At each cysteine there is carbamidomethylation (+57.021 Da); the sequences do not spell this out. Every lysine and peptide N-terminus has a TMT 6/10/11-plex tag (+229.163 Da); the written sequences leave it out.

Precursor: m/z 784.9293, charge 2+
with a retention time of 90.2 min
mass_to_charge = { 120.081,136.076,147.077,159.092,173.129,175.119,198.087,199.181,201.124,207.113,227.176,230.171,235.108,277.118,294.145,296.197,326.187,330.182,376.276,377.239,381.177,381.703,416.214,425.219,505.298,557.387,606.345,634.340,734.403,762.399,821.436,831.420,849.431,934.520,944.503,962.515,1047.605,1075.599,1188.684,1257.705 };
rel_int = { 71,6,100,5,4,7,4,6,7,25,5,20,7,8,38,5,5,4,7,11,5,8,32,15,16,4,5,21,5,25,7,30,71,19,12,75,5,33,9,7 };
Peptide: FQEQSLILSFQ, firm, 99%
Modifications: only the fixed ones
Elemental formula: C70[13C]4H114N15[15N]O21
Explained intensity: 86%
Species: Synechococcus elongatus
Observed mass: 1567.844 Da
Stretches of unproven order: none
Explained peaks: F immonium 120.081 | y1 147.077 | internal SL-CO 173.129 | internal LI-CO 199.181 | internal SL 201.124 | internal SF-CO 207.113 | internal LI 227.176 | whole tag 230.171 | internal SF 235.108 | y2-NH3 277.118 | y2 294.145 | b1 377.239 | y3 381.177 | b2 505.298 | a3 606.345 | b3 634.340 | a4 734.403 | b4 762.399 | a5 821.436 | b5-H2O 831.420 | b5 849.431 | a6 934.520 | b6-H2O 944.503 | b6 962.515 | a7 1047.605 | b7 1075.599 | b8 1188.684 | b9-H2O 1257.705

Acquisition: Sample organism: Synechococcus elongatus PCC 7942 = FACHB-805. Sample conditions: strain: PCC 7942; time: dawn; extract: soluble supernatant fraction. The sample was digested using trypsin. Acquisition: HCD on Orbitrap Fusion Lumos.